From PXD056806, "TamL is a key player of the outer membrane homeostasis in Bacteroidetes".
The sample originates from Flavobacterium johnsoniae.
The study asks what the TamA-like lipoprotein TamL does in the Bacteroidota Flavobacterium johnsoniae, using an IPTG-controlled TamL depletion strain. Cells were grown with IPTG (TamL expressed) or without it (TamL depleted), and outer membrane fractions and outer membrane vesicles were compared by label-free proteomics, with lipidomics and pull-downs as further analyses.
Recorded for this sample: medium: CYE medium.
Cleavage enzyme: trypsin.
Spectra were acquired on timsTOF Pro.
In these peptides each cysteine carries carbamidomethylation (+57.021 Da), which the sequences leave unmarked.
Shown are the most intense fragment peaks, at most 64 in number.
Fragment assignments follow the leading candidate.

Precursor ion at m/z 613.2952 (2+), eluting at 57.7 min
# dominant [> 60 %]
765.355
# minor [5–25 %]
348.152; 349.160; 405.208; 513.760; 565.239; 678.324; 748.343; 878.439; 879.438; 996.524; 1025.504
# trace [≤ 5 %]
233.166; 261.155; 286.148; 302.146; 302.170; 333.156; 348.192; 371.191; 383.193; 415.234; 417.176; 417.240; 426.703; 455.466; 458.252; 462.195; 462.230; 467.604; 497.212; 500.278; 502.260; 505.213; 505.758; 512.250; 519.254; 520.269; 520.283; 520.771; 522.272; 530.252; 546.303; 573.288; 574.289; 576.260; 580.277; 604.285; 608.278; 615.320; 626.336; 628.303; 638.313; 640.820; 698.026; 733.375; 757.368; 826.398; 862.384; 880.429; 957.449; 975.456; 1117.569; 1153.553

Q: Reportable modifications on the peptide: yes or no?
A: No.

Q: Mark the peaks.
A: 405.208 y3; 565.239 y4; 678.324 y5; 765.355 y6; 878.439 y7; 1025.504 y8; 348.152 b3; 286.148 y2-H2O; 604.285 parent-H2O++; 348.192 internal FLS

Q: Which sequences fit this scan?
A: EAFLSLCTER (high, 99%)